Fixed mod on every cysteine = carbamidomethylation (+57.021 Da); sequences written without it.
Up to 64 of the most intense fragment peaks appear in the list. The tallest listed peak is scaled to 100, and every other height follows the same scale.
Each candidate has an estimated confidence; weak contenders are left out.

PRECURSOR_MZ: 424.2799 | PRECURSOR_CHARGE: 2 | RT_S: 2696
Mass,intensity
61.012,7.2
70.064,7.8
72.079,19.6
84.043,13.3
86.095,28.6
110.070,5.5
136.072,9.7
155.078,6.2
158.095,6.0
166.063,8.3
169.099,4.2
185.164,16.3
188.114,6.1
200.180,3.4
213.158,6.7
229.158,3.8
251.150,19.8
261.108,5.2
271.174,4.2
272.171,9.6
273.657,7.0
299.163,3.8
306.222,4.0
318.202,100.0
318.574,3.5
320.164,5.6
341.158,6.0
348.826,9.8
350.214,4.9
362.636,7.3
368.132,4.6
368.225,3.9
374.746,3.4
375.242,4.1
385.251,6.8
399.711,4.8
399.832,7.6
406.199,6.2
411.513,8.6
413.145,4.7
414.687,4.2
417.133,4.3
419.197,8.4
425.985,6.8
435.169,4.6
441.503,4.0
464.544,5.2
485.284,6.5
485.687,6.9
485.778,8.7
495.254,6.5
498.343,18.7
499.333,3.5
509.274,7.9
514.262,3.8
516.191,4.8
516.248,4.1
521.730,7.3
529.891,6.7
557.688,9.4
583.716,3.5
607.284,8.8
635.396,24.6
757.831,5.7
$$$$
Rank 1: VIHLLPR
Confidence: very strong, 99%
Alternatives: none found
PTMs: none; Theoretical neutral mass: 846.5440 Da; Error: +1.5 ppm; Bond coverage: 5 of 6; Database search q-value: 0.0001; Protein: AMP-dependent synthetase (acs, I3R3Z5); Location: 78-84; Precursor neutral mass: 846.545 Da; Residues the ladder does not order: P6-R7
Ion assignments: 272.171 is y2 | 385.251 is y3 | 498.343 is y4 | 635.396 is y5 | 318.202 is y5^2+ | 374.746 is y6^2+ | 213.158 is b2 | 350.214 is b3 | 158.095 is y1-NH3 | 368.225 is y3-NH3 | 185.164 is a2 | 251.150 is internal IH | 70.064 is immonium P | 72.079 is immonium V | 86.095 is immonium L/I | 110.070 is immonium H

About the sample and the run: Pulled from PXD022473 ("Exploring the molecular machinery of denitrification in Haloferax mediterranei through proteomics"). Species of origin: Haloferax mediterranei ATCC 33500. The sample: strain: R-4 (ATCC 33500); material: membrane fraction (detergent micelles); genotype: wild type; treatment: anaerobic with 50 mM nitrate (denitrifying); time: 6 days anaerobic incubation; medium: 20% salt water with 0.5% yeast extract; extract: Triton X-100 solubilised membrane proteins; method: reversed-phase peptide LC, positive ESI QTOF, Auto MS/MS. enzyme=trypsin. Note that fragmentation was by CID.